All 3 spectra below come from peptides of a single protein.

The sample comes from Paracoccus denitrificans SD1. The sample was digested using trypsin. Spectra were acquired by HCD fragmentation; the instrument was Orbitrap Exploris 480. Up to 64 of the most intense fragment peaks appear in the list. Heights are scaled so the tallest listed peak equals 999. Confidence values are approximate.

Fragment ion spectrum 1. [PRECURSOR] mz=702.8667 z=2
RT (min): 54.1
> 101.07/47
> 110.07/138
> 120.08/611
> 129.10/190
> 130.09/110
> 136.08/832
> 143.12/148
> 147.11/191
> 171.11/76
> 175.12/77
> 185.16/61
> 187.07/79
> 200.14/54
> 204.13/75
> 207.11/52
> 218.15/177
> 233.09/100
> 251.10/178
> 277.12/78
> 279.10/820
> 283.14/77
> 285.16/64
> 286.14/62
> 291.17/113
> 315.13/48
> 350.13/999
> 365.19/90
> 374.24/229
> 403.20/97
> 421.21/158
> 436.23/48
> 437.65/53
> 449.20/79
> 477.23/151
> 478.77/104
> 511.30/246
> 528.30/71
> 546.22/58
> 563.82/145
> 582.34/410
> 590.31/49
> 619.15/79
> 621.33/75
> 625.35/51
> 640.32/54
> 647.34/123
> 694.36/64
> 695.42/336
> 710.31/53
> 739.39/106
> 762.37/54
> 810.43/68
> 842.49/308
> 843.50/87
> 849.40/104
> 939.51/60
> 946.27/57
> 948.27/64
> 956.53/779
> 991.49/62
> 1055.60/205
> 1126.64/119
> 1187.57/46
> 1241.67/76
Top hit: YDAVNFIAHGVAK - 99%
What each peak is:
| m/z | ion |
|---|---|
| 350.13 | b3 |
| 136.08 | Imm-Y |
| 279.10 | b2 |
| 956.53 | y9 |
| 120.08 | Imm-F |
| 582.34 | y6 |
| 695.42 | y7 |
| 842.49 | y8 |
| 511.30 | y5 |
| 374.24 | y4 |
| 1055.60 | y10 |
| 147.11 | y1 |
| 129.10 | y1-H2O |
| 251.10 | a2 |
| 218.15 | y2 |
| 421.21 | a4 |
| 143.12 | int AV-CO |
| 563.82 | y11^2 |
| 110.07 | Imm-H |
| 1126.64 | y11 |
| 130.09 | y1-NH3 |
| 478.77 | y9^2 |
| 365.19 | int AHGV |
| 187.07 | int DA |
| 449.20 | b4 |
| 171.11 | int AV |
| 1241.67 | y12 |
| 621.33 | y12^2 |
| 528.30 | y10^2 |
| 694.36 | precursor-NH3^2 |
| 285.16 | int AVN |
| 286.14 | int DAV |
| 939.51 | y9-NH3 |
| 546.22 | b5-NH3 |
| 200.14 | y2-H2O |
| 710.31 | b6 |

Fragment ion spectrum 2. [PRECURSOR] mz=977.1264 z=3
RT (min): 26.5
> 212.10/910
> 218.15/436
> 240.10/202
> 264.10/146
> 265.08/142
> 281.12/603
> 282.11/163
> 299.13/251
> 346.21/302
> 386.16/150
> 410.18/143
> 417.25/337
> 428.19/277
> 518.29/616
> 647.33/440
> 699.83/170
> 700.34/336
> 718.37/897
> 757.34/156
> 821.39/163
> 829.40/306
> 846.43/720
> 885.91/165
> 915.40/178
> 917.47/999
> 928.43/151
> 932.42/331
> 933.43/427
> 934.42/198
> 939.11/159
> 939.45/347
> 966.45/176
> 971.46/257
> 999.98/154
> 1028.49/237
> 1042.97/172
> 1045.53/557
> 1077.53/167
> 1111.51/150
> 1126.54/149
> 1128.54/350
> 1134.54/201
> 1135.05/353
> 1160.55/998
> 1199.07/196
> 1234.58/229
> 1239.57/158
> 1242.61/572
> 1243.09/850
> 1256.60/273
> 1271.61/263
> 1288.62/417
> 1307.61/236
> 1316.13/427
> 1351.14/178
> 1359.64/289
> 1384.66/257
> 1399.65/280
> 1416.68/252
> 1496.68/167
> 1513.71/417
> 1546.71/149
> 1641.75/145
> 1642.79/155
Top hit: NPSFSENRPVQGAEQQDQAQAETAQAK - 99%
What each peak is:
| m/z | ion |
|---|---|
| 917.47 | y9 |
| 1160.55 | y11 |
| 212.10 | b2 |
| 718.37 | y7 |
| 846.43 | y8 |
| 518.29 | y5 |
| 281.12 | b3-H2O |
| 1045.53 | y10 |
| 647.33 | y6 |
| 218.15 | y2 |
| 1316.13 | y24^2 |
| 1288.62 | y12 |
| 1513.71 | b14 |
| 1128.54 | b10 |
| 939.45 | y26^3+i |
| 417.25 | y4 |
| 932.42 | b8 |
| 829.40 | y8-NH3 |
| 346.21 | y3 |
| 1359.64 | y25^2 |
| 1399.65 | y13-NH3 |
| 428.19 | b4-H2O |
| 1256.60 | b11 |
| 1384.66 | b13 |
| 1416.68 | y13 |
| 299.13 | b3 |
| 1028.49 | y10-NH3 |
| 1307.61 | y24-NH3^2 |
| 1134.54 | y21^2 |
| 934.42 | b17-NH3^2 |
| 1199.07 | y22^2 |
| 915.40 | b8-NH3 |
| 1351.14 | y25-NH3^2 |
| 699.83 | y13-H2O^2 |
| 1496.68 | b14-NH3 |
| 1077.53 | y20^2 |
| 282.11 | b3-NH3 |
| 821.39 | b15^2 |
| 939.11 | y26^3 |
| 1239.57 | b11-NH3 |
| 386.16 | int EQQ |
| 1111.51 | b10-NH3 |
| 1641.75 | b15 |

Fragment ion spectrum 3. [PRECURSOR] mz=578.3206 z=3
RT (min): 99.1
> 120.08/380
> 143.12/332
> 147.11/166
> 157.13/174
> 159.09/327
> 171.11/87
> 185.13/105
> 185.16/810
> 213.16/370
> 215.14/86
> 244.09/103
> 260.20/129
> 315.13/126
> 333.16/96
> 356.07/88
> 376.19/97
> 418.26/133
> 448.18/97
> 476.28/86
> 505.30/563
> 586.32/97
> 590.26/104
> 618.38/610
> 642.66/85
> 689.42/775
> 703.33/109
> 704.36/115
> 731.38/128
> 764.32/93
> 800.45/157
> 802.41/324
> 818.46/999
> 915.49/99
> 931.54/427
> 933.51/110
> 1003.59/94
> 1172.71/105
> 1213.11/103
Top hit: LVFGQDAAIEALSSAIK - 99%
What each peak is:
| m/z | ion |
|---|---|
| 818.46 | y8 |
| 185.16 | a2 |
| 689.42 | y7 |
| 618.38 | y6 |
| 505.30 | y5 |
| 931.54 | y9 |
| 120.08 | Imm-F |
| 213.16 | b2 |
| 802.41 | b8 |
| 157.13 | int AI-CO |
| 147.11 | y1 |
| 800.45 | y8-H2O |
| 418.26 | y4 |
| 260.20 | y2 |
| 731.38 | b7 |
| 315.13 | int QDA |
| 185.13 | int AI |
| 244.09 | int QD |
| 915.49 | b9 |
| 586.32 | y12-NH3^2 |
| 448.18 | int FGQD |
| 333.16 | int FGQ |

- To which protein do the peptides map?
  ATP-dependent Clp protease, ATP-binding subunit clpA (Pden_3812, A1B8N4).

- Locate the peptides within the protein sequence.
  YDAVNFIAHGVAK (134-146), NPSFSENRPVQGAEQQDQAQAETAQAK (147-173), LVFGQDAAIEALSSAIK (468-484).

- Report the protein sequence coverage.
  57 of 772 residues covered (7%).